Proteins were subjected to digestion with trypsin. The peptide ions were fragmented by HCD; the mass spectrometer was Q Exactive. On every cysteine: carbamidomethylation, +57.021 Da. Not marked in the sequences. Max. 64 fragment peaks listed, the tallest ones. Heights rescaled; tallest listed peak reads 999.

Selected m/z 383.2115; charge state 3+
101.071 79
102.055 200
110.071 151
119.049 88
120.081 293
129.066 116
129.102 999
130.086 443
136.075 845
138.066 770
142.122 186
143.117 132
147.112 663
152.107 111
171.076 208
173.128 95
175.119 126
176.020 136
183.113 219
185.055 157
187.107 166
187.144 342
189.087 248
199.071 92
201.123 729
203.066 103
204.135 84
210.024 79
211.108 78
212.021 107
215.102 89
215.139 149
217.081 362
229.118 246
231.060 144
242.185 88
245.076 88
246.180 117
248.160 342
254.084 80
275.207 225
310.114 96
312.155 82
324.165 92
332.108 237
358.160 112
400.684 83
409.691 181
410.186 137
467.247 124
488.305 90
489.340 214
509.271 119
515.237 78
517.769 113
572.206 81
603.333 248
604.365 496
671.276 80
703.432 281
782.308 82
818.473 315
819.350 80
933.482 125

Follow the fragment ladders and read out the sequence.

The precursor ion at m/z 383.2115 carries charge 3+, so its neutral mass is 1146.613 Da.

We read the y series from the C-terminus, starting from water plus a proton (19.018):
y1 147.112: +128.094 = K
y2 275.207: +128.095 = K
y4 489.340: +214.133 = a gap that may be L/I + T (this step gives no order)
y5 604.365: +115.025 = D
y6 703.432: +99.067 = V
y8 933.482: +230.050 = tentatively D + D
Final y -> MH+: 214.14 = a gap that may be L/I + T (this step gives no order)

So far the sequence reads <214.14><230.050>VD<214.133>KK, with masses in place of the unread parts.

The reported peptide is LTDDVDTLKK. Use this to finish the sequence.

LT weighs 214.132, for the gap of 214.14.
DD weighs 230.054, for the gap of 230.050.
TL weighs 214.132, for the gap of 214.133.
Peptide mass: 1146.613 Da (calculated).

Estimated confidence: 99%
Fragment annotation: 129.10 y1-H2O; 130.09 y1-NH3; 147.11 y1; 187.14 a2; 215.14 b2; 275.21 y2; 312.16 b3-H2O; 332.11 int TDD; 467.25 y8^2; 489.34 y4; 517.77 y9^2; 604.37 y5; 703.43 y6; 933.48 y8